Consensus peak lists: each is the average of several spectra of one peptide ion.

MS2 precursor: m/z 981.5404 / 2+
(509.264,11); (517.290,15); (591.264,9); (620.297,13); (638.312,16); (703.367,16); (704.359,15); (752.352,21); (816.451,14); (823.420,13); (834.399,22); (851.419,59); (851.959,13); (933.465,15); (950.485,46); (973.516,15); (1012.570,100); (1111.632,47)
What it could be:
#1 IFFTENVVPVLWEQLK | 99%
Chemical formula: C96H144N20O24
Theoretical neutral mass: 1961.0662 Da
Explained intensity: 92%
Matched peaks:
ion	m/z
y8	1012.570
b7	851.419
y9	1111.632
b8	950.485
b7-NH3	834.399
b6	752.352
y5	703.367
b5	638.312
y4	517.290
b8-NH3	933.465
y5 isotope	704.359
y6	816.451
a7	823.420
b5-H2O	620.297
b4	509.264

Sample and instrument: Sample origin: Zea mays. Fragmentation = CID.